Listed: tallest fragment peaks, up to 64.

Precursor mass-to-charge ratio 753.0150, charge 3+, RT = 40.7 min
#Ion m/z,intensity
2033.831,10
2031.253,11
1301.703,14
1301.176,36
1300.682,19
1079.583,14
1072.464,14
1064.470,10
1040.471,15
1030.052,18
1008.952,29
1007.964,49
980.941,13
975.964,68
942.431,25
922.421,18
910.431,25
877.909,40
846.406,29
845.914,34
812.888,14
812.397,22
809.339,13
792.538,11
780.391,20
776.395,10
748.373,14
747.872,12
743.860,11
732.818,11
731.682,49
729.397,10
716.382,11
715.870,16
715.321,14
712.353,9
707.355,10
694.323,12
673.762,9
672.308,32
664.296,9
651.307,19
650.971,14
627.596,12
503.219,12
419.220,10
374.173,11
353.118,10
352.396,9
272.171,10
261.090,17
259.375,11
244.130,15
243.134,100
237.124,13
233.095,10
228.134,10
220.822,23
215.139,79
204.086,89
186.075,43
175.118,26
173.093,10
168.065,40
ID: LEMEMEAARHEHQVM[+15.9949]LMR
Est. probability: 70%
Lower-ranked matches: LEMEMEAARHEHQVMLM[+15.9949]R - 25%
From protein: Non-POU domain-containing octamer-binding protein (NONO, Q15233) | Location: 296-313 | Taxon: Homo sapiens | Neutral mass: 2256.023 Da
Fragment matches, assuming the first: 175.118: y1 | 215.139: a2 | 243.134: b2 | 374.173: b3 | 503.219: b4 | 664.296: b11(2+) | 672.308: y16(3+) | 712.353: y11(2+) | 715.321: y17(3+) | 715.870: y12-CH4SO(2+) | 731.682: precursor-CH4SO(3+) | 732.818: b12(2+) | 747.872: y12(2+) | 748.373: y12(2+)+i | 776.395: y6-NH3 | 780.391: y13-CH4SO(2+) | 812.397: y13(2+) | 845.914: y14-CH4SO(2+) | 877.909: y14(2+) | 910.431: y15-CH4SO(2+) | 942.431: y15(2+) | 1007.964: y16(2+) | 1040.471: y17-CH4SO(2+) | 1072.464: y17(2+)

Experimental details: Taxonomy: Homo sapiens. The digesting enzyme was trypsin. Instrument: Q Exactive HF-X, HCD.